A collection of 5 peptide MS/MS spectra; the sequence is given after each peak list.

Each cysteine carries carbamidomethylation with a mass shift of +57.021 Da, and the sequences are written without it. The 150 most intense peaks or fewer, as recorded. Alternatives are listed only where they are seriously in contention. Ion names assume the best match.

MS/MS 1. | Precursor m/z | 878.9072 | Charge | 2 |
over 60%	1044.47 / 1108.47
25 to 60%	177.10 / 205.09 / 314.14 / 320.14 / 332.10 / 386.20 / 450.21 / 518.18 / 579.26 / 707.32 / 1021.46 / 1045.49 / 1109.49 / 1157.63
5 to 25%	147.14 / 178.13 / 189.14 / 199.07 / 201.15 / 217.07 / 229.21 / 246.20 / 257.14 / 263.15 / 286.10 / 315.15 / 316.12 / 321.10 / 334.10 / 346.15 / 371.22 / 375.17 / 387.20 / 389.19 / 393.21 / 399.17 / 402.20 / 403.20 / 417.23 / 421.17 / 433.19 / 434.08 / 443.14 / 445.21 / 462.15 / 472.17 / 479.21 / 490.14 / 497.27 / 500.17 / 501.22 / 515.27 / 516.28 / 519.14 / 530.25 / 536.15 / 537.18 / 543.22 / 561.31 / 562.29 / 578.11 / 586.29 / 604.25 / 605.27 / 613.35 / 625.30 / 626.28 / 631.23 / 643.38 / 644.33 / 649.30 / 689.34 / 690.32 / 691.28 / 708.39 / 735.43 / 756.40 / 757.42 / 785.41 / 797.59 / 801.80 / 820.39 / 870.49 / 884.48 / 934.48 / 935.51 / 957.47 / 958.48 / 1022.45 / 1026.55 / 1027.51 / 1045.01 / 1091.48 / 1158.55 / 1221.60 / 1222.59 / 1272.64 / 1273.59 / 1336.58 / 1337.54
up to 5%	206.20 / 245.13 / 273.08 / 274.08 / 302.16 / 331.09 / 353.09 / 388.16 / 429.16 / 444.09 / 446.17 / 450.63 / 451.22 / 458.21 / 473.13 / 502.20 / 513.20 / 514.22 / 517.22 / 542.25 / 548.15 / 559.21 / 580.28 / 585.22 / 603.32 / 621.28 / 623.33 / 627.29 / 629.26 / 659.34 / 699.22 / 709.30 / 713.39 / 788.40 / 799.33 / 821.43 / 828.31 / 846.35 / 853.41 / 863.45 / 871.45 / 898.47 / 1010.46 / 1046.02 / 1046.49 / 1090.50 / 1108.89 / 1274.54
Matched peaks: {"147.14": "y1", "177.10": "a2", "205.09": "b2", "246.20": "y2", "302.16": "b3-18", "320.14": "b3", "375.17": "y3-18", "393.21": "y3", "403.20": "b4-18", "421.17": "b4", "433.19": "y4-17", "450.21": "y4", "518.18": "b5-18", "519.14": "b5-18 iso1", "536.15": "b5", "537.18": "b5 iso1", "561.31": "y5-18", "579.26": "y5", "580.28": "y5 iso1", "621.28": "a6", "631.23": "b6-18", "649.30": "b6", "689.34": "y6-18", "690.32": "y6-17", "691.28": "y6-17 iso1", "707.32": "y6", "820.39": "y7", "821.43": "y7 iso1", "934.48": "y8", "935.51": "y8 iso1", "1021.46": "y9", "1090.50": "y10-18", "1091.48": "y10-17", "1108.47": "y10", "1221.60": "y11", "1222.59": "y11 iso1"}
ID: GFDTDISSNIQEGM(ox)VK
P(correct): 99%
Alternatives: none
Share of listed intensity explained: 35%
Cleavages seen: 14 of 15
Source protein: Glutathione reductase (Tery_4747, Q10VM1)
Order not shown by the fragments: G1-F2

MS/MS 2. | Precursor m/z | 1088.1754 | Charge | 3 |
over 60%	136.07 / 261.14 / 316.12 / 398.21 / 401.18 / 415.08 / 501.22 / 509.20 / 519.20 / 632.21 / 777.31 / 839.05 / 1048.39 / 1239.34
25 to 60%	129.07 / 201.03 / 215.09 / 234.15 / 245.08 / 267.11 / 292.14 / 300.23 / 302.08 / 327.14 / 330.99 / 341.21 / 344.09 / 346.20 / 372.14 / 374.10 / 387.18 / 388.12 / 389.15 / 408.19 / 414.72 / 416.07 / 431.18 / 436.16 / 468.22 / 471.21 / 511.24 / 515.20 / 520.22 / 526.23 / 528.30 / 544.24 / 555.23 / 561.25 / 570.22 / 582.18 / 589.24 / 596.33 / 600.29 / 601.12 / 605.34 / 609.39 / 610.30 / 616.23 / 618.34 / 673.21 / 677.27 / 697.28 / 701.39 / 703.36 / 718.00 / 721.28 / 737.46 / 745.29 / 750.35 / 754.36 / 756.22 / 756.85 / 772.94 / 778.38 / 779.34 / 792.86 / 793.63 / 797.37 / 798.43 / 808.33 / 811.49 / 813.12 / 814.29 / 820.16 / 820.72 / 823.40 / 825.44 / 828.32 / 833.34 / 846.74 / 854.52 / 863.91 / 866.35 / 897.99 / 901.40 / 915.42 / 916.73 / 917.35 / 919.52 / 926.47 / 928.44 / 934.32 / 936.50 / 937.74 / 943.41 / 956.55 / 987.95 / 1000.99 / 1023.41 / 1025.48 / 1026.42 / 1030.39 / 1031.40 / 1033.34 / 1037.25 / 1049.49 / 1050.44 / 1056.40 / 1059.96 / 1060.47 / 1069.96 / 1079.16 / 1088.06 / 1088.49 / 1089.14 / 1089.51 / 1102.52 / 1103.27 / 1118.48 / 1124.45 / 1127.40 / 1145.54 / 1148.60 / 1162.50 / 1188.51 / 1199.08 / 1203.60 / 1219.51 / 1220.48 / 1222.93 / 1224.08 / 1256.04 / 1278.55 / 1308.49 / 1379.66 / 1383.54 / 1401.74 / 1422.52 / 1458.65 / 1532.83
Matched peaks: {"129.07": "y1-18", "136.07": "imm Y", "215.09": "b2", "261.14": "y3", "316.12": "a3", "344.09": "b3", "387.18": "a4", "408.19": "y4", "415.08": "b4", "509.20": "y5", "703.36": "b12(2+)", "756.22": "b7 or y14-18(2+)", "777.31": "y7", "778.38": "y7 iso1", "1048.39": "y10", "1049.49": "y10 iso1", "1059.96": "y19(2+)", "1127.40": "b10-18", "1145.54": "b10", "1162.50": "y11", "1219.51": "y12", "1220.48": "y12 iso1"}
ID: VDEAVLEEM(ox)LPYLSQFYGNPSSMHTFGGK
P(correct): 90%
Alternatives: none
Share of listed intensity explained: 19%
Cleavages seen: 12 of 28
Source protein: Cysteine desulfurase (Tery_4134, Q10X82)
Order not shown by the fragments: V1-D2, V5-L10, P11-Y12, L13-Y17, P20-S22, M23-H24, G27-K29

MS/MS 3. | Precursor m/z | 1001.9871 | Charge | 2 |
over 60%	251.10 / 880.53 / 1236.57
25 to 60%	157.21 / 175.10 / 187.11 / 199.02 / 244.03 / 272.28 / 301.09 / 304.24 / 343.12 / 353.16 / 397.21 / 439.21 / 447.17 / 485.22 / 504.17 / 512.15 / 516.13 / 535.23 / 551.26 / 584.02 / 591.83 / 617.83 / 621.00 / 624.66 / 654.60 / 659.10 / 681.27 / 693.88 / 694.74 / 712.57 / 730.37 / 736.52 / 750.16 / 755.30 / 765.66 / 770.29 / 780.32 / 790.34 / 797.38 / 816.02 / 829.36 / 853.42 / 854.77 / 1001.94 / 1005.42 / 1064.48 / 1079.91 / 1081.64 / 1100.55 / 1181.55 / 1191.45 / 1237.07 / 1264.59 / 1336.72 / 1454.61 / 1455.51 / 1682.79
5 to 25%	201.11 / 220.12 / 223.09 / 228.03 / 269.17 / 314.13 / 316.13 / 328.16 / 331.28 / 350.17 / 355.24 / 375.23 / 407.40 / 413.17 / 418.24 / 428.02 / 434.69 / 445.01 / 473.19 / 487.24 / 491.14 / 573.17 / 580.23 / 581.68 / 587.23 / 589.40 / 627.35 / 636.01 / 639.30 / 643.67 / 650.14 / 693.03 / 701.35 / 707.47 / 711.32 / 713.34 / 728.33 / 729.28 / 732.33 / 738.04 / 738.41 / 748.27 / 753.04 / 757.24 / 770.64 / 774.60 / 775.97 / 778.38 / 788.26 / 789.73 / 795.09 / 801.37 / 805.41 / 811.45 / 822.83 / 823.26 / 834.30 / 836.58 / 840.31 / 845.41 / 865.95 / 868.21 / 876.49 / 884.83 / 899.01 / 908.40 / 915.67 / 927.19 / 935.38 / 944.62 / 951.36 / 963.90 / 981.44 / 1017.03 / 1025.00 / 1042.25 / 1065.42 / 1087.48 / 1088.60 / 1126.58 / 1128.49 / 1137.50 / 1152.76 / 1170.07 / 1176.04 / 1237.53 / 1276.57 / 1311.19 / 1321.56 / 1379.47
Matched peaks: {"175.10": "y1", "223.09": "a2", "251.10": "b2", "304.24": "b3-18", "418.24": "b4-18", "485.22": "y3", "823.26": "b7-17", "834.30": "y6", "840.31": "b7", "1064.48": "y8", "1065.42": "y8 iso1", "1454.61": "y11", "1455.51": "y11 iso1"}
ID: HLANLYQVTEYGEFYR
P(correct): 90%
Alternatives: none
Share of listed intensity explained: 11%
Cleavages seen: 7 of 15
Source protein: Glycosyltransferase-like (Tery_0631, Q118K1)
Order not shown by the fragments: H1-L2, A3-L5, Y6-Q7, T9-E10, Y11-E13, F14-Y15

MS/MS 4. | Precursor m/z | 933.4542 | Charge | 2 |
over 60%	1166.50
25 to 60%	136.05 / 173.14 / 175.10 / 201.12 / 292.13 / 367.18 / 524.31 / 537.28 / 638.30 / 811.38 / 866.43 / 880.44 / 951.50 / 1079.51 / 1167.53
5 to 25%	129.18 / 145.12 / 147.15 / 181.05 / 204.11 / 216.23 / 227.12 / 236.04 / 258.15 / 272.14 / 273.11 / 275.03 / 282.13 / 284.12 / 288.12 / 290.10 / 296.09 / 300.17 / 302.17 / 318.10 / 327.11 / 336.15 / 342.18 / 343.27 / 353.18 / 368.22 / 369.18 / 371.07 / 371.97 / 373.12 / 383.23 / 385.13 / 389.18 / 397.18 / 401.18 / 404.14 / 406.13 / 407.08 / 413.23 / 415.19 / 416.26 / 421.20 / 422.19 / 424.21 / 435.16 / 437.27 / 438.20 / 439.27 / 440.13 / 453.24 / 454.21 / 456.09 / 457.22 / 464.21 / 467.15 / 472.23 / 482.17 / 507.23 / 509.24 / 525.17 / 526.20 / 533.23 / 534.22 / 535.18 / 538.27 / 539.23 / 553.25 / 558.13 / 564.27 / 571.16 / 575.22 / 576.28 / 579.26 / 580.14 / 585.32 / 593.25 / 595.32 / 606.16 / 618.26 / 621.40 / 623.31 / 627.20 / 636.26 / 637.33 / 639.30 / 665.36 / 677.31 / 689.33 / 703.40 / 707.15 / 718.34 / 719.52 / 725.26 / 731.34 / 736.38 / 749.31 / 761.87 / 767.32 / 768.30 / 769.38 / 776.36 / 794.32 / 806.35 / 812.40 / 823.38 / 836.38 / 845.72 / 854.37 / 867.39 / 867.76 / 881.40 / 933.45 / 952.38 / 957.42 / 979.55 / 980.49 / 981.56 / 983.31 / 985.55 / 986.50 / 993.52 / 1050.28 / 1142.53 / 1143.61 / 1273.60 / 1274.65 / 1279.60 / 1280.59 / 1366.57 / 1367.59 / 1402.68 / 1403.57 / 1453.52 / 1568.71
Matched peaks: {"136.05": "imm Y", "145.12": "a2", "147.15": "y1", "173.14": "b2", "204.11": "y2", "318.10": "b3-18", "336.15": "b3", "367.18": "y3", "368.22": "y3 iso1", "464.21": "b4", "537.28": "y5", "538.27": "y5 iso1", "575.22": "b5-18", "593.25": "b5", "621.40": "y6-17", "637.33": "y11(2+)", "638.30": "y6", "639.30": "y6 iso1", "707.15": "b6-17", "749.31": "y7-18", "767.32": "y7", "866.43": "y8", "867.39": "y8 iso1", "979.55": "y9", "980.49": "y9 iso1", "983.31": "b8-17", "1142.53": "y10", "1273.60": "y11", "1402.68": "y12", "1403.57": "y12 iso1"}
ID: TAYQEMYIVETGIYGK
P(correct): 99%
Alternatives: none
Share of listed intensity explained: 26%
Cleavages seen: 13 of 15
Source protein: Polyamine aminopropyltransferase (speE, Q117N7)
Order not shown by the fragments: T1-A2, G12-I13

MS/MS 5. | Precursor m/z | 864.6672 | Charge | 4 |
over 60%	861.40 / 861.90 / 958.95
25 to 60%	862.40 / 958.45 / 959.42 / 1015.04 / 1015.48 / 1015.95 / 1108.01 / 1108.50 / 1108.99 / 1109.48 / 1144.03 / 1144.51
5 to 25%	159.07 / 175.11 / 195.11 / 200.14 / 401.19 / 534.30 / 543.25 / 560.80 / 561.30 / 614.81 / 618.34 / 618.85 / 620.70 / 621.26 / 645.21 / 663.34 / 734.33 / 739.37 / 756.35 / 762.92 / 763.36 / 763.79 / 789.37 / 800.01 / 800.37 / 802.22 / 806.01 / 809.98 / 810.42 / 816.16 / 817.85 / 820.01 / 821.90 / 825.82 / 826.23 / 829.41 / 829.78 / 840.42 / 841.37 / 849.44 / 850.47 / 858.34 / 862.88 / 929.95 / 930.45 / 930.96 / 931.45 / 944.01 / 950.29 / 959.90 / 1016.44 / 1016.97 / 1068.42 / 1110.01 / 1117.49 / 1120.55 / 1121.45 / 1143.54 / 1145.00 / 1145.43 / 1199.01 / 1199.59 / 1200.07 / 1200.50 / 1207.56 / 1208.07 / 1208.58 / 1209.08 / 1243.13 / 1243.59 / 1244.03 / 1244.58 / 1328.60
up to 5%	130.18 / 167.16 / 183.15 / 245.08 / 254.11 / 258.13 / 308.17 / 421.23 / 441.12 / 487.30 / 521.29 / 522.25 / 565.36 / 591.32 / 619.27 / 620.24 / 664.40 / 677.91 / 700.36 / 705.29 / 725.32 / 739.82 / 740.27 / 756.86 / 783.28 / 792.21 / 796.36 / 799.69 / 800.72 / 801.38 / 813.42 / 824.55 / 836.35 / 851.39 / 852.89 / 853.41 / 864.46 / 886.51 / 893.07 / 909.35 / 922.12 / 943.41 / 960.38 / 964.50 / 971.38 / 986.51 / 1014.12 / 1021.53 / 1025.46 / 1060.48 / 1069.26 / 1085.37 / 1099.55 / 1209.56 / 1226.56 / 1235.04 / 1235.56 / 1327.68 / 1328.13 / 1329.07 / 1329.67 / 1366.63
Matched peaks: {"159.07": "imm W", "175.11": "y1", "254.11": "b3", "401.19": "b4", "421.23": "y3", "534.30": "y4", "560.80": "y9(2+)", "618.34": "y10(2+)", "663.34": "y5", "756.35": "y12(2+)", "762.92": "y19(3+)", "841.37": "b9-17", "849.44": "y7", "850.47": "y7 iso1", "858.34": "b9", "861.90": "y14(2+)", "930.45": "y15(2+)", "958.95": "y16(2+)", "964.50": "y8", "971.38": "b10", "1015.48": "y17(2+)", "1108.50": "y18(2+)", "1120.55": "y9", "1144.03": "y19(2+)", "1208.07": "y20(2+)", "1235.56": "y10", "1243.59": "y21(2+)"}
ID: VGPM(ox)NNGDGLAQAWLGHPIFEDRDGEELFVR
P(correct): 99%
Alternatives: none
Share of listed intensity explained: 30%
Cleavages seen: 20 of 30
Source protein: Photosystem II CP47 reaction center protein (psbB, Q10VU0)
Order not shown by the fragments: V1-P3, N5-G9, P18-I19, F20-E21, G25-E26, F29-V30

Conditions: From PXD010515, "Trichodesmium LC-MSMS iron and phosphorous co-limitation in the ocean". The sample material stems from Trichodesmium erythraeum IMS101. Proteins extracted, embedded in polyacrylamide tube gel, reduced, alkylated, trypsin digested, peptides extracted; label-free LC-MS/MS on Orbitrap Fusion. The sample: strain: IMS101. Digestion: trypsin. Run on Orbitrap Fusion. Fragment tolerance: 0.5 m/z.